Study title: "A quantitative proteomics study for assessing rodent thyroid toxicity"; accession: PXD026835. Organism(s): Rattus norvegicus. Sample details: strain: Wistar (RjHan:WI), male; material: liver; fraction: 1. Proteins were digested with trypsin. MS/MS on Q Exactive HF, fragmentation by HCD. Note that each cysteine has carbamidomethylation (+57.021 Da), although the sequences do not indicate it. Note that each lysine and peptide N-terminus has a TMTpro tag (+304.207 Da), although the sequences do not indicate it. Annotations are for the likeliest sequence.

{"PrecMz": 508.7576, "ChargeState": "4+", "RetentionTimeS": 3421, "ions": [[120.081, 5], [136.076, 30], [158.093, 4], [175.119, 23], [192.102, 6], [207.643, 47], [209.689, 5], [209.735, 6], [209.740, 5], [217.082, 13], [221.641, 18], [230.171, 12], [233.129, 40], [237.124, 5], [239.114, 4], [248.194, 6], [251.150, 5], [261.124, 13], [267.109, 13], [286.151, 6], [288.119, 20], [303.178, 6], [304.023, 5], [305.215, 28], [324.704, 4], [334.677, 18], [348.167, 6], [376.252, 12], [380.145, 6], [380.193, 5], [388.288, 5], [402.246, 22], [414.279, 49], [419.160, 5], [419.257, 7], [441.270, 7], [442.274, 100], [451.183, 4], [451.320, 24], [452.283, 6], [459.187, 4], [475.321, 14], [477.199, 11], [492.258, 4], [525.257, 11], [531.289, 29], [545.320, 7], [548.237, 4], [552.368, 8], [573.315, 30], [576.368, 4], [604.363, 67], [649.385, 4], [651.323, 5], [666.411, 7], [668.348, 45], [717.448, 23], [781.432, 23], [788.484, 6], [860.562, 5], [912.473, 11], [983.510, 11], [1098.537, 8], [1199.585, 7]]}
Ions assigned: [(442.27, "b(1)"), (414.28, "a(1)"), (668.35, "y(5)"), (233.13, "int(PY-28)"), (136.08, "Y immonium"), (573.32, "b(2)"), (531.29, "y(4)"), (305.22, "tag ion"), (175.12, "y(1)"), (781.43, "y(6)"), (402.25, "y(3)"), (288.12, "int(TDA)"), (221.64, "b(1)^2"), (334.68, "y(5)^2"), (267.11, "int(HE)"), (217.08, "int(TD)"), (261.12, "int(PY)"), (525.26, "b(6)^2"), (983.51, "y(8)"), (912.47, "y(7)"), (477.20, "int(PYTD)"), (1098.54, "y(9)"), (545.32, "a(2)"), (1199.59, "y(10)"), (286.15, "y(2)-17"), (380.15, "int(YTD)"), (303.18, "y(2)"), (251.15, "int(IH)"), (419.16, "int(TDAM)"), (651.32, "y(5)-17"), (380.19, "int(IHE)"), (158.09, "y(1)-17"), (239.11, "int(HE-28)"), (548.24, "int(PYTDA)"), (492.26, "y(8)^2"), (451.18, "int(YTDA)")]
Leading candidate: HMPYTDAMIHEVQR
Est. probability: 0.99
Modified residues: only the fixed ones; Precursor mass error: +1.1 ppm